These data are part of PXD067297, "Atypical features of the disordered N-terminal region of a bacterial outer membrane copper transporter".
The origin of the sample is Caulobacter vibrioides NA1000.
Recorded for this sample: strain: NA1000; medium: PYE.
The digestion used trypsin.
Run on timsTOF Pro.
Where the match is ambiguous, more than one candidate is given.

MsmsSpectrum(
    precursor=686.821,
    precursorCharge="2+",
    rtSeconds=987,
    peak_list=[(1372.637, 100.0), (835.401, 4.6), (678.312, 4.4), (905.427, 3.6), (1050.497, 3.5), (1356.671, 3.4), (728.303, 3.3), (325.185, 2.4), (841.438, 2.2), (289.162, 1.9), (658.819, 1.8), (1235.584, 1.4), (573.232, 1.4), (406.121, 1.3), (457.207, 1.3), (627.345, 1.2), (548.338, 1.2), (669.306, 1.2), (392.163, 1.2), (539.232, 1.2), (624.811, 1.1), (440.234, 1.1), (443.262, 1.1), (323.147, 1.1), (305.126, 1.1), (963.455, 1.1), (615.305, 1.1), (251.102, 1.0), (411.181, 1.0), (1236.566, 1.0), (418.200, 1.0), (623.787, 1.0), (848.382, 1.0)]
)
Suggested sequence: HGQSQW(kyn)NLENR - 0.90
Modifications: oxidation to kynurenine on W6 | Species: Caulobacter vibrioides | Neutral mass: 1371.627 Da | Residues the ladder does not order: G2-Q3, N7-L8, N10-R11
Ions assigned: 289.162 [y2] | 418.200 [y3] | 835.401 [y6] | 963.455 [y7] | 1050.497 [y8] | 1235.584 [y10] | 323.147 [b3] | 728.303 [b6] | 392.163 [b4-H2O] | 678.312 [p-NH3++] | 1372.637 [p]